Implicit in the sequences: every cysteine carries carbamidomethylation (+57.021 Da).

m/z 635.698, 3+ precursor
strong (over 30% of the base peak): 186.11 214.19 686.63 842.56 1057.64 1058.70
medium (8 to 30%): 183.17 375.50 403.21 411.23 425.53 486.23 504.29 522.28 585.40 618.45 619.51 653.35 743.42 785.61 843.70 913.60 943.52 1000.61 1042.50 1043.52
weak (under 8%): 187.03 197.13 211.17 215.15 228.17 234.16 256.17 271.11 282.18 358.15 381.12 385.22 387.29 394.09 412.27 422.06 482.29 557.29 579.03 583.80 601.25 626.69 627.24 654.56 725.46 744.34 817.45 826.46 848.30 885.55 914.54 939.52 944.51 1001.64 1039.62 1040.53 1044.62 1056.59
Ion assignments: y2+ = 234.16, y5+ = 585.40, y6+ = 686.63, y7+ = 743.42, y8+ = 842.56, y9+ = 943.52, y10+ = 1056.59, b2+ = 211.17, b3+ = 282.18, b7+ = 653.35, b9++ = 425.53, y10-NH3+ = 1039.62, a2+ = 183.17, y7+ M+1 = 744.34, y8+ M+1 = 843.70, y9+ M+1 = 944.51, y10-NH3+ M+1 = 1040.53
Peptide: PIAVGSQPVLTVGTTHISK
Certainty: near certain, 99%
Modifications: none
Formula: C85H145N23O26
Monoisotopic mass: 1904.0731 Da
Matched intensity: 26%
Backbone bonds with an ion: 10 of 18
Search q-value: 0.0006
Observed mass: 1904.072 Da

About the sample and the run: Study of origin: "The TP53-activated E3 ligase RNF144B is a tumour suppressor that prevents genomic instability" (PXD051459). This sample is of Mus musculus origin. The study asks which proteins the TP53 target E3 ubiquitin ligase RNF144B controls during suppression of transformation. Oncogene-expressing (E1A and HRas G12V) mouse embryonic fibroblasts carrying a control shRNA against Renilla luciferase or an shRNA against Rnf144b were compared by label-free steady-state proteomics in three biological replicates each. The sample: material: oncogene-expressing (E1A, HRas G12V) mouse embryonic fibroblasts; genotype: Rnf144b knockdown (shRNA); medium: DMEM with 10% FBS. For digestion, trypsin was used. For these measurements the instrument was Orbitrap Eclipse and fragmentation was done by HCD. MS2 resolution: low (0.5 m/z tolerance).